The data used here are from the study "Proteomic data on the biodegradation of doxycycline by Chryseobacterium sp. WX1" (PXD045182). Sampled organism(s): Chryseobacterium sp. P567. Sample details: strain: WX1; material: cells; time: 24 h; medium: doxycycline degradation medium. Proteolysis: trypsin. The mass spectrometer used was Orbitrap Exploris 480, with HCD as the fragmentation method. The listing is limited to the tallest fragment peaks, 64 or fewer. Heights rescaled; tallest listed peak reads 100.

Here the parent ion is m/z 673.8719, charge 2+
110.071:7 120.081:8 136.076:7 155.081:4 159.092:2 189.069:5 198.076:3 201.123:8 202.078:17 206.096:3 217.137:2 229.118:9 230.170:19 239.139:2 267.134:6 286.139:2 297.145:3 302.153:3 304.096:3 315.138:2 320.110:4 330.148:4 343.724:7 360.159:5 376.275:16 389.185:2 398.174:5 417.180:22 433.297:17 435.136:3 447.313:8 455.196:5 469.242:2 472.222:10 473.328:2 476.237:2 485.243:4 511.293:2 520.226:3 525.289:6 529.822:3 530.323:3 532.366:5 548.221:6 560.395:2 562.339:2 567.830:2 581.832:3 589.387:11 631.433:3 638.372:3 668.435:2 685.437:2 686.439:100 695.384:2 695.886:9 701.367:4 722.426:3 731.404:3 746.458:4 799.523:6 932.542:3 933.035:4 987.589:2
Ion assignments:
- 686.439: y5
- 417.180: b4
- 230.170: intact tag
- 433.297: y2
- 376.275: y1
- 589.387: y4
- 229.118: b2
- 201.123: a2
- 343.724: y5(2+)
- 548.221: b5
- 799.523: y6
- 532.366: y3
- 189.069: internal MG
- 360.159: b3
- 320.110: internal MGM
- 155.081: internal PG
- 520.226: a5
- 302.153: internal LMG
- 987.589: y8
- 389.185: a4
Match: DLMGMIPGVGK[TMT6plex], near certain, 99%
PTMs: a TMT 6/10/11-plex tag on K11
Calculated monoisotopic mass: 1345.7301 Da
Error: -0.6 ppm
Share of listed intensity explained: 58%
Bonds covered: 9 of 10
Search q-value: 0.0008
Precursor neutral mass: 1345.729 Da